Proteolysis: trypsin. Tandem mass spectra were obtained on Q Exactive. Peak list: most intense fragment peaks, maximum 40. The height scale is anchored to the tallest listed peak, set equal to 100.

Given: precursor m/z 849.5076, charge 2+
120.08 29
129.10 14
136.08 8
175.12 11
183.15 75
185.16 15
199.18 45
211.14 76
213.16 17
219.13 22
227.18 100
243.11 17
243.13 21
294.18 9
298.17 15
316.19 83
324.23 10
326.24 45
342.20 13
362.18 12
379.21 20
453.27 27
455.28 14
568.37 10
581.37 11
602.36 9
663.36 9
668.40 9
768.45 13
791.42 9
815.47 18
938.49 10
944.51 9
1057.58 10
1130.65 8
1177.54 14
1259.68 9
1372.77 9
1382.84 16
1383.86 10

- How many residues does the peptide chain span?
  Residue count: 15.

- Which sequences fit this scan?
  #1 LLVLEFSKPIIEPLS | 99%

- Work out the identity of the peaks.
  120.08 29 immonium F
129.10 14 n/a
136.08 8 n/a
175.12 11 n/a
183.15 75 internal PI-CO
185.16 15 internal LV-CO
199.18 45 a2
211.14 76 internal PI
213.16 17 internal LV
219.13 22 y2
227.18 100 b2
243.11 17 n/a
243.13 21 internal LE
294.18 9 n/a
298.17 15 y3-H2O
316.19 83 y3
324.23 10 internal PII
326.24 45 b3
342.20 13 internal VLE
362.18 12 n/a
379.21 20 n/a
453.27 27 internal PIIE
455.28 14 internal LVLE
568.37 10 b5
581.37 11 n/a
602.36 9 n/a
663.36 9 n/a
668.40 9 n/a
768.45 13 y7
791.42 9 n/a
815.47 18 n/a
938.49 10 n/a
944.51 9 n/a
1057.58 10 n/a
1130.65 8 y10
1177.54 14 n/a
1259.68 9 y11
1372.77 9 y12
1382.84 16 b12
1383.86 10 n/a

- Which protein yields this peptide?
  Ubiquinone/menaquinone biosynthesis C-methyltransferase UbiE (ubiE, P0A2K5, Salmonella typhimurium), residues 166 to 180; number of other genes with the same peptide: 2.